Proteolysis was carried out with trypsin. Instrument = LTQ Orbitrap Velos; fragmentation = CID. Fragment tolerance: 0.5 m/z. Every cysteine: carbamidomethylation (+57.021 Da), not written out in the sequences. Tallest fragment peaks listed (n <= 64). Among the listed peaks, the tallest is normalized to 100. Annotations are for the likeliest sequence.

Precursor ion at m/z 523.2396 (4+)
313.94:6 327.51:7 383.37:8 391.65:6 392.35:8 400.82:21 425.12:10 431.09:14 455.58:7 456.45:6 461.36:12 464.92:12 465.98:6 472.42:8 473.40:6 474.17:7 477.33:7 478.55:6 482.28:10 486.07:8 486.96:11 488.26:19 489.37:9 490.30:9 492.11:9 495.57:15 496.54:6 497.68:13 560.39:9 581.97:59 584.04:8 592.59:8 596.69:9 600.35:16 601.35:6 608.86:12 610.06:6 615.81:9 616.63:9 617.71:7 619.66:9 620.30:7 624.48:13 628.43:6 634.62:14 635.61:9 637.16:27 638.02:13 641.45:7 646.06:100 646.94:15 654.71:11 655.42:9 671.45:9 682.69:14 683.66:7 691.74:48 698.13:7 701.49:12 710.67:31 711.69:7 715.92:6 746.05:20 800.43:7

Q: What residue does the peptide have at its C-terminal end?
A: The residue is lysine (K).

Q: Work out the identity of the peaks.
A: 581.97 y11++ | 646.06 y12++ +Q | 710.67 y13++ +E | 746.05 y14++ +A | 600.35 b5+ | 800.43 b7+ +AE | 400.82 b7++ | 464.92 b8++ +Q | 601.35 b5+ isotope

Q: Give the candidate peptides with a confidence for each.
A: GREEQAEQDGEEEGGRVSK 99%

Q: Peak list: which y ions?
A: y11, y12, y13 and y14.

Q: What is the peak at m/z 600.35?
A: What appears at m/z 600.35 is b5+, namely the first 5 residues (GREEQ), charge 1+.